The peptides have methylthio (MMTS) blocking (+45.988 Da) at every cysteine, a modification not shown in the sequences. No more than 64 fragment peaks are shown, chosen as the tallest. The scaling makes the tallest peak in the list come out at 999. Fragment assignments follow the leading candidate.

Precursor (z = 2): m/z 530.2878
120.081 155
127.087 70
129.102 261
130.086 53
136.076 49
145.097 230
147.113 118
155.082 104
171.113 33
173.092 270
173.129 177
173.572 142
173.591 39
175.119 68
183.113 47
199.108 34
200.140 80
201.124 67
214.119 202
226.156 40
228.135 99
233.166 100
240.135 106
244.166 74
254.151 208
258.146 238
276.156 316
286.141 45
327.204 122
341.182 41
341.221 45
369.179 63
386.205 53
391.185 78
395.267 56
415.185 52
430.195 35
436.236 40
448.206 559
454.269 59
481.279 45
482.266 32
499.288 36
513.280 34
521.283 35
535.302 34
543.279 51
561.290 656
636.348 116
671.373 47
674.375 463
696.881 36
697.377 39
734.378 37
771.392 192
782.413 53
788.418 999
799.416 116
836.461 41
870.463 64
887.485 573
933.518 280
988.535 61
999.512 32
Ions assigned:
147.113,y1+
276.156,y2+
391.185,y3+
448.206,y4+
561.290,y5+
674.375,y6+
788.418,y7+
887.485,y8+
988.535,y9+
173.092,b2+
386.205,b4+
499.288,b5+
129.102,y1-H2O+
130.086,y1-NH3+
258.146,y2-H2O+
430.195,y4-H2O+
543.279,y5-H2O+
771.392,y7-NH3+
870.463,y8-NH3+
155.082,b2-H2O+
254.151,b3-H2O+
369.179,b4-NH3+
481.279,b5-H2O+
482.266,b5-NH3+
145.097,a2+
244.166,a3+
521.283,precursor-H2O++
171.113,internal-LG
173.129,internal-TV-CO
183.113,internal-TV-H2O
200.140,internal-NL-CO
201.124,internal-TV
214.119,internal-VN
228.135,internal-NL
286.141,internal-LGD
327.204,internal-VNL
341.221,internal-NLL
415.185,internal-LGDE
Candidate: ATVNLLGDEK (confidence 99%)
Mods: none | Elemental formula: C45H78N12O17 | Calculated mass: 1058.5608 Da | Precursor error: +0.2 ppm | Share of listed intensity explained: 79% | Bond coverage: 9 of 9 | Source protein: Receptor expression-enhancing protein (Reep5, G3X8R0) | Position in protein: 177-186 | Protein's organism: Mus musculus | Measured neutral mass: 1058.561 Da | Order taken from the database: none

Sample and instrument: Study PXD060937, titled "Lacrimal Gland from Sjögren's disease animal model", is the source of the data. The sample is from Mus musculus. The study compares the lacrimal gland proteome of a mouse model of Sjögren's disease and aqueous-deficient dry eye with wild-type control mice. Lacrimal glands from 38-week-old male NOD-derived NOR/LtJ mice and age- and sex-matched BALB/c controls were analysed by label-free quantitative proteomics. Recorded for this sample: material: lacrimal gland; strain: BALB/c; health: healthy control; time: 38 weeks of age; extract: urea lysate, S-Trap tryptic digest. Proteins were cut into peptides with trypsin. The spectra come from Orbitrap Fusion ETD, and fragmentation was by HCD.